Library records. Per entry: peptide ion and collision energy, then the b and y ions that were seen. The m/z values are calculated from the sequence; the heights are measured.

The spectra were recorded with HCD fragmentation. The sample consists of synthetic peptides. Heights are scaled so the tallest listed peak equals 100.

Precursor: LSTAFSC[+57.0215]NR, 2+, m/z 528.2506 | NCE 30
    175.1190   5 (y_1)
    201.1234   16 (b_2)
    289.1619   4 (y_2)
    302.1711   2 (b_3)
    342.1501   12 (y_5^2)
    373.2082   3 (b_4)
    377.6687   3 (y_6^2)
    428.1925   3 (y_7^2)
    449.1925   13 (y_3)
    536.2245   68 (y_4)
    683.2930   100 (y_5)
    754.3301   53 (y_6)
    855.3777   49 (y_7)
    942.4098   35 (y_8)

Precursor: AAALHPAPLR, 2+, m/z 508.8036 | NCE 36
    143.0815   9 (b_2)
    175.1190   8 (y_1)
    214.1186   22 (b_3)
    277.1765   3 (y_5^2)
    327.2027   2 (b_4)
    345.7059   11 (y_6^2)
    385.2558   6 (y_3)
    437.7665   1 (y_8^2)
    456.2929   5 (y_4)
    464.2616   6 (b_5)
    553.3456   100 (y_5)
    690.4045   18 (y_6)
    803.4886   3 (y_7)
    874.5258   2 (y_8)

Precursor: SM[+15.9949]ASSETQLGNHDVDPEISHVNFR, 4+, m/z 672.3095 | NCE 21
    235.0747   35 (b_2)
    306.1118   13 (b_3)
    393.1439   3 (b_4)
    549.7881   26 (y_9^2)
    693.3398   6 (y_18^3)
    736.3541   6 (y_19^3)
    765.3647   26 (y_20^3)
    794.3754   45 (y_21^3)
    818.0544   100 (y_22^3)

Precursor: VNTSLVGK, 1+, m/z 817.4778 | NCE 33
    147.1128   13 (y_1)
    204.1343   60 (y_2)
    214.1186   50 (b_2)
    303.2027   100 (y_3)
    315.1663   39 (b_3)
    402.1983   41 (b_4)
    416.2867   39 (y_4)
    503.3188   35 (y_5)
    515.2824   78 (b_5)
    604.3665   30 (y_6)
    614.3508   15 (b_6)
    718.4094   17 (y_7)

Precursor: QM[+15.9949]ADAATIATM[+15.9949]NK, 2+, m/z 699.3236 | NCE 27
    147.1128   6 (y_1)
    261.1557   13 (y_2)
    276.1013   32 (b_2)
    347.1384   6 (b_3)
    408.1911   16 (y_3)
    462.1653   6 (b_4)
    509.2388   45 (y_4)
    533.2025   6 (b_5)
    580.2759   100 (y_5)
    604.2396   6 (b_6)
    693.3600   55 (y_6)
    794.4077   97 (y_7)
    865.4448   74 (y_8)
    936.4819   45 (y_9)
    1051.5088   32 (y_10)
    1122.5459   58 (y_11)

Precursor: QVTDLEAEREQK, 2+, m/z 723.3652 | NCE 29
    147.1128   10 (y_1)
    228.1343   31 (b_2)
    275.1714   9 (y_2)
    329.1819   10 (b_3)
    444.2089   8 (b_4)
    501.7644   19 (y_8^2)
    557.2930   4 (b_5)
    559.2778   8 (y_9^2)
    560.3151   21 (y_4)
    609.8017   41 (y_10^2)
    650.3124   15 (b_11^2)
    659.3359   15 (y_11^2)
    689.3577   14 (y_5)
    757.3727   4 (b_7)
    760.3948   46 (y_6)
    889.4374   52 (y_7)
    1002.5214   32 (y_8)
    1117.5483   24 (y_9)
    1171.5590   11 (b_10)
    1218.5961   100 (y_10)
    1299.6176   5 (b_11)
    1317.6644   7 (y_11)

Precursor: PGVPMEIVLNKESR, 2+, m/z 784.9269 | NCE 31
    155.0815   35 (b_2)
    175.1190   3 (y_1)
    254.1499   25 (b_3)
    262.1510   10 (y_2)
    351.2027   3 (b_4)
    482.2432   3 (b_5)
    544.3090   1 (y_9^2)
    609.8292   3 (y_10^2)
    611.2858   3 (b_6)
    633.3315   7 (y_5)
    658.3556   100 (y_11^2)
    707.8898   6 (y_12^2)
    724.3698   3 (b_7)
    746.4155   15 (y_6)
    845.4839   20 (y_7)
    958.5680   14 (y_8)
    1087.6106   10 (y_9)
    1218.6511   7 (y_10)
    1315.7039   44 (y_11)

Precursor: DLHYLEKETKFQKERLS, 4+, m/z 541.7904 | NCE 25
    229.1183   10 (b_2)
    465.2648   10 (y_11^3)
    568.8248   10 (y_9^2)
    600.3281   30 (y_14^3)
    633.3461   20 (y_10^2)
    646.0144   100 (y_15^3)

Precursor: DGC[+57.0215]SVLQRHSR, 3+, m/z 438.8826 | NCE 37
    173.0557   13 (b_2)
    175.1190   20 (y_1)
    262.1510   9 (y_2)
    278.1591   3 (y_4^2)
    333.0863   6 (b_3)
    342.1884   9 (y_5^2)
    398.7305   39 (y_6^2)
    448.2647   29 (y_7^2)
    491.7807   100 (y_8^2)
    571.7960   23 (y_9^2)
    600.3068   11 (y_10^2)

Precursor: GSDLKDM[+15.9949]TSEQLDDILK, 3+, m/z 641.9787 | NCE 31
    145.0608   34 (b_2)
    147.1128   54 (y_1)
    187.1441   3 (y_3^2)
    260.0877   31 (b_3)
    260.1969   50 (y_2)
    358.7131   3 (y_6^2)
    373.1718   16 (b_4)
    373.2809   24 (y_3)
    382.1682   9 (b_7^2)
    422.7424   5 (y_7^2)
    432.6920   7 (b_8^2)
    488.3079   29 (y_4)
    501.2667   5 (b_5)
    540.7293   4 (b_10^2)
    603.3348   79 (y_5)
    604.7586   3 (b_11^2)
    616.2937   13 (b_6)
    716.4189   100 (y_6)
    763.3291   22 (b_7)
    776.3821   20 (y_13^2)
    832.9242   11 (y_14^2)
    844.4775   64 (y_7)
    864.3768   18 (b_8)
    890.4377   21 (y_15^2)
    951.4088   9 (b_9)
    973.5201   51 (y_8)
    1060.5521   17 (y_9)
    1080.4514   10 (b_10)
    1161.5997   5 (y_10)
    1208.5100   3 (b_11)

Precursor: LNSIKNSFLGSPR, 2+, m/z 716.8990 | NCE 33
    175.1190   8 (y_1)
    228.1343   39 (b_2)
    272.1717   15 (y_2)
    315.1663   61 (b_3)
    359.2037   7 (y_3)
    416.2252   26 (y_4)
    428.2504   4 (b_4)
    503.2774   25 (y_9^2)
    529.3093   18 (y_5)
    559.8195   7 (y_10^2)
    603.3355   20 (y_11^2)
    660.3569   30 (y_12^2)
    670.3882   4 (b_6)
    676.3777   20 (y_6)
    763.4097   41 (y_7)
    877.4526   100 (y_8)
    904.4887   3 (b_8)
    1005.5476   84 (y_9)
    1118.6317   13 (y_10)
    1205.6637   21 (y_11)
    1319.7067   2 (y_12)

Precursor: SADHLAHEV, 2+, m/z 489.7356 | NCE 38
    118.0863   20 (y_1)
    159.0764   44 (b_2)
    247.1288   5 (y_2)
    274.1034   7 (b_3)
    353.1876   37 (y_6^2)
    366.6748   42 (b_7^2)
    384.1878   46 (y_3)
    410.7010   5 (y_7^2)
    411.1623   58 (b_4)
    431.1961   10 (b_8^2)
    455.2249   26 (y_4)
    524.2463   68 (b_5)
    568.3090   19 (y_5)
    595.2834   100 (b_6)
    705.3679   16 (y_6)
    732.3423   16 (b_7)
    820.3948   6 (y_7)